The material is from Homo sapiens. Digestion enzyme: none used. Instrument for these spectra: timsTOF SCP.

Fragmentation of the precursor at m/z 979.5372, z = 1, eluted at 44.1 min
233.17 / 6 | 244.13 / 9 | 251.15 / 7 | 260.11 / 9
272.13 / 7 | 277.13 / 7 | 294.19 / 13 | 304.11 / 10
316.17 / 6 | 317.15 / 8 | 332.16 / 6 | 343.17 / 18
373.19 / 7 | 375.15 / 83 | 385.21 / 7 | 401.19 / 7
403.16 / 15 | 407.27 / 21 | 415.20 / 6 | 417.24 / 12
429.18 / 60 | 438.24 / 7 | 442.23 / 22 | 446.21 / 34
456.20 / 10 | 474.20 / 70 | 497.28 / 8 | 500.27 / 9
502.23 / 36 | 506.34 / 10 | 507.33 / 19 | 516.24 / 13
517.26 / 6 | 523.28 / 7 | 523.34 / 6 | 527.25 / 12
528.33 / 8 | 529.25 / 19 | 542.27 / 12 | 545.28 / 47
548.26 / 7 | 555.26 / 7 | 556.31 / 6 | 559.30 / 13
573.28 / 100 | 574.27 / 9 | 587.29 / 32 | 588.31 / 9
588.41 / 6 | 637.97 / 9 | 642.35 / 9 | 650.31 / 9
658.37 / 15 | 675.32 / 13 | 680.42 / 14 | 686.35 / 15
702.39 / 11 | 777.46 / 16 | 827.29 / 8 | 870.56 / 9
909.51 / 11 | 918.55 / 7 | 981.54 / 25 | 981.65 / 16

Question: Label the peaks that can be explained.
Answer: 260.11 is b3, 272.13 is int. GDV, 294.19 is y2, 403.16 is int. MGDV, 407.27 is y3, 446.21 is a5, 456.20 is b5-H2O, 474.20 is b5, 506.34 is y4, 545.28 is a6, 555.26 is b6-H2O, 573.28 is b6, 574.27 is b6 iso1, 658.37 is a7, 686.35 is b7, 777.46 is y7

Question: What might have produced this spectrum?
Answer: AMGDVVIFK (0.99)

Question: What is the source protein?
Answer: Protein TASOR (TASOR, Q9UK61), residues 234 to 242.